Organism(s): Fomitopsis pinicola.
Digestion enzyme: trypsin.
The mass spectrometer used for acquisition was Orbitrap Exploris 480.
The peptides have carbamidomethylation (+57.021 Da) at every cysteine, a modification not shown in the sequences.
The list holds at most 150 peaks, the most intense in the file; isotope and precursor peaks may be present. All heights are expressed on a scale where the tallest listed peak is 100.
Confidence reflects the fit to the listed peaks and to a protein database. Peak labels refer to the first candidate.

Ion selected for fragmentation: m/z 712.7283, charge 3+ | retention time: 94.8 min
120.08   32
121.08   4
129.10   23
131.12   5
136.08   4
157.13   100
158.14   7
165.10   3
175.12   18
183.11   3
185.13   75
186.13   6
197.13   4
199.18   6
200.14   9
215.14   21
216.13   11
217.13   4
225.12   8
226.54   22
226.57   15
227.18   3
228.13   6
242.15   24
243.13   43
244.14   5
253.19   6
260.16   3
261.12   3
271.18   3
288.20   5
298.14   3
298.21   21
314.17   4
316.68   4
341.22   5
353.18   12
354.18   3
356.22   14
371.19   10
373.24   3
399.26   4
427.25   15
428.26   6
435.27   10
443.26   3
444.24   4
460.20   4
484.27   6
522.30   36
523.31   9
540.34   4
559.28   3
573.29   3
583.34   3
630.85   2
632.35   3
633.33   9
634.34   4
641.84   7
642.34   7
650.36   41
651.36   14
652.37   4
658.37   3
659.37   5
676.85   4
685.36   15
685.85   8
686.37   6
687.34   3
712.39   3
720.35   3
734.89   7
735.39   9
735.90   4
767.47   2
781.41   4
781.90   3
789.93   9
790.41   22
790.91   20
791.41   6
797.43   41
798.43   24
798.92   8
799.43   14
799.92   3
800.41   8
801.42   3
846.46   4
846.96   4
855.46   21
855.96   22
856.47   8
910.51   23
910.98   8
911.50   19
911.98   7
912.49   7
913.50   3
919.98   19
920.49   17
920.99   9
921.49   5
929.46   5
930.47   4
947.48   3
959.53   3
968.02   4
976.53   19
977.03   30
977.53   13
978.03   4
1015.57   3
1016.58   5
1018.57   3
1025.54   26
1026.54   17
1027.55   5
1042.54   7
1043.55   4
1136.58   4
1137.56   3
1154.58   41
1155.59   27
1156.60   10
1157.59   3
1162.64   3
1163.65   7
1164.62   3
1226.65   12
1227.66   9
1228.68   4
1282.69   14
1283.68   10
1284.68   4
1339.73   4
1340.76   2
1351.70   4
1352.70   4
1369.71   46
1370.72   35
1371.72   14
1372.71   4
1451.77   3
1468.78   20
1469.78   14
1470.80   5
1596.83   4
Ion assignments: [(120.08, "F immonium"), (121.08, "F immonium 13C"), (157.13, "a2"), (158.14, "a2 13C"), (175.12, "y1"), (185.13, "b2"), (186.13, "b2 13C"), (199.18, "internal LL-CO"), (200.14, "internal QV-CO"), (215.14, "internal LE-CO"), (216.13, "internal SK"), (225.12, "internal LE-H2O"), (227.18, "internal LL"), (228.13, "internal QV"), (242.15, "internal LQ"), (243.13, "internal LE"), (244.14, "internal LE 13C"), (271.18, "y2-NH3"), (288.20, "y2"), (298.21, "b3"), (316.68, "y5-H2O²⁺"), (341.22, "internal LQV"), (353.18, "internal ELQ-H2O"), (354.18, "internal ELQ-H2O 13C"), (356.22, "internal LLE"), (371.19, "internal ELQ"), (399.26, "a4"), (427.25, "b4"), (428.26, "b4 13C"), (435.27, "y3"), (444.24, "internal VSKE"), (460.20, "internal SKED"), (484.27, "internal LELQ"), (522.30, "y4"), (540.34, "b5"), (632.35, "y5-H2O"), (633.33, "y5-NH3"), (634.34, "y5-NH3 13C"), (641.84, "y10²⁺"), (642.34, "y10²⁺ 13C"), (650.36, "y5"), (651.36, "y5 13C"), (652.37, "y5 13C2"), (685.36, "y11²⁺"), (734.89, "y12²⁺"), (735.39, "b13-NH3²⁺"), (767.47, "b7"), (789.93, "y13-H2O²⁺"), (790.41, "y13-NH3²⁺"), (790.91, "y13-NH3²⁺ 13C"), (791.41, "y13-NH3²⁺ 13C2"), (797.43, "y6"), (798.43, "y6 13C"), (798.92, "y13²⁺"), (799.43, "y13²⁺ 13C"), (799.92, "y13²⁺ 13C2"), (846.46, "y14-H2O²⁺"), (855.46, "y14²⁺"), (855.96, "y14²⁺ 13C"), (856.47, "y14²⁺ 13C2"), (910.51, "y7"), (910.98, "y15-H2O²⁺"), (919.98, "y15²⁺"), (920.49, "y15²⁺ 13C"), (920.99, "y15²⁺ 13C2"), (921.49, "y15²⁺ 13C3"), (968.02, "y16-NH3²⁺"), (976.53, "y16²⁺"), (977.03, "y16²⁺ 13C"), (977.53, "y16²⁺ 13C2"), (978.03, "y16²⁺ 13C3"), (1025.54, "y8"), (1026.54, "y8 13C"), (1027.55, "y8 13C2"), (1136.58, "y9-H2O"), (1137.56, "y9-NH3"), (1154.58, "y9"), (1155.59, "y9 13C"), (1156.60, "y9 13C2"), (1157.59, "y9 13C3"), (1226.65, "b11"), (1227.66, "b11 13C"), (1282.69, "y10"), (1283.68, "y10 13C"), (1284.68, "y10 13C2"), (1339.73, "b12"), (1351.70, "y11-H2O"), (1352.70, "y11-H2O 13C"), (1369.71, "y11"), (1370.72, "y11 13C"), (1371.72, "y11 13C2"), (1451.77, "y12-NH3"), (1468.78, "y12"), (1469.78, "y12 13C"), (1596.83, "y13")]
Match: ALLELQVSKEDLFQSFLR (prob. 0.99)
PTMs: none
Formula: C98H158N24O29
Mass error: +0.2 ppm
Intensity explained: 82%
Source protein: Elongation factor 2 (FOMPIDRAFT_1023239, S8E972)
Observed mass: 2135.163 Da